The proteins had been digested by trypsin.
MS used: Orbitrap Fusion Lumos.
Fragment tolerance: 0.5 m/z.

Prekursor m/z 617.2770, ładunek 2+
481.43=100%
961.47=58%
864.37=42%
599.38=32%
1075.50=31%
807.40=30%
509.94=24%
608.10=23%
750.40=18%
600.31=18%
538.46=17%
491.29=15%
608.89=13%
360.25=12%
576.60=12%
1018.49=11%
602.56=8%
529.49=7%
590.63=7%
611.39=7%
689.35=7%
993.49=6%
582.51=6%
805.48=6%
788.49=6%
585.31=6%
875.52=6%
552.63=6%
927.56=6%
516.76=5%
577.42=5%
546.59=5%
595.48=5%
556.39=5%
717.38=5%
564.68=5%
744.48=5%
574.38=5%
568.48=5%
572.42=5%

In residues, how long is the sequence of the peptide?
Residue count: 14.

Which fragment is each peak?
m/z 360.25: y4
m/z 491.29: y5 +M
m/z 750.40: y7 +MQ
m/z 807.40: y8 +G
m/z 864.37: y9 +G
m/z 961.47: y10 +P
m/z 481.43: y10^2
m/z 1018.49: y11 +G
m/z 509.94: y11^2
m/z 1075.50: y12 +G
m/z 538.46: y12^2
m/z 608.10: p-H2O^2

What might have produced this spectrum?
SAGGPGGMQMGGAR
Confidence in the match: confident, 99%
Could also be: none close

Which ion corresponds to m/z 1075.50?
m/z 1075.50 represents y12, namely the last 12 residues (GGPGGMQMGGAR), charge 1+.

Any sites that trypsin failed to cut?
Zero.

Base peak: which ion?
The signal at m/z 481.43 corresponds to y10^2, namely the last 10 residues (PGGMQMGGAR), charge 2+.

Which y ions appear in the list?
y4, y5, y7, y8, y9, y10, y11 and y12.